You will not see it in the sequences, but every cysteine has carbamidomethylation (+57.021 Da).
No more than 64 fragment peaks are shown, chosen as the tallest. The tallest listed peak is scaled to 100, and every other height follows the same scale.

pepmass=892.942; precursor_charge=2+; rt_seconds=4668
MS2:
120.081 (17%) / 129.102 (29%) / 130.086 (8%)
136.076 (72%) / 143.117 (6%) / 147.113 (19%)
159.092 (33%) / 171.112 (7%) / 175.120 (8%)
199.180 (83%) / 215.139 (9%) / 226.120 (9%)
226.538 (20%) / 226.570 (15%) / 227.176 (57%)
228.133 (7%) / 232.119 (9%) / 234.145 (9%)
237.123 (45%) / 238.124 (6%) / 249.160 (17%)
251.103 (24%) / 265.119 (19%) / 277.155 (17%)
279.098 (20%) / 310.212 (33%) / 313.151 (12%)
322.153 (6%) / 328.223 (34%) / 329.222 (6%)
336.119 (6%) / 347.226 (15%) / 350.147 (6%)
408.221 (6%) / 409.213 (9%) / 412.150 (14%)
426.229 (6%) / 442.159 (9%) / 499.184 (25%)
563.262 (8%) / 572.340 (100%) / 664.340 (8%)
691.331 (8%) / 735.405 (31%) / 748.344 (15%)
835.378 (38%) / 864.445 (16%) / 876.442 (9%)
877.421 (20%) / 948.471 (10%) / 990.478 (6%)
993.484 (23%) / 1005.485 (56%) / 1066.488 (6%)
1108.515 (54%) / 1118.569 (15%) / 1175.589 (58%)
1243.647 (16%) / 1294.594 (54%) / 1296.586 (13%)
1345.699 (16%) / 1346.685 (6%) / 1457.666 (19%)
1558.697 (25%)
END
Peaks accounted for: y1 147.11, y3 347.23, y5 572.34, y6 735.41, y7 864.45, y8 993.48, y9 1108.52, y10 1294.59, y11 1457.67, y12 1558.70, b2 227.18, b3 328.22, y1-H2O 129.10, y1-NH3 130.09, y3-H2O 329.22, b3-H2O 310.21, a2 199.18, int. IT 215.14, int. PQ 226.12, int. TY-CO 237.12, int. TY 265.12, int. PQS 313.15, int. YW-CO 322.15, int. YW 350.15, Y immonium 136.08, W immonium 159.09
Best match: LITYWDEEYPQSLK 99%
PTMs: none; Explained intensity: 59%; Protein match: DNA protecting protein DprA (Ferpe_1829, H9UED7); Position in protein: 62-75; Taxon: Fervidobacterium pennivorans; Precursor neutral mass: 1783.869 Da; Residues the ladder does not order: P10-Q11, S12-L13
Probable second peptide in the scan: DYYGIGLGISGQDDVSK (2+), giving y2 234.15, b2 279.10, b3 442.16, b4 499.18, y7 748.34, y8 835.38, y10 1005.49, y11 1118.57, y12 1175.59, y14 1345.70

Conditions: Organism of origin: Fervidobacterium pennivorans DSM 9078. Conditions of this sample: strain: DSM 9078; genome: CP003260. Cleaved with trypsin. The measurements were made on Orbitrap Exploris 480.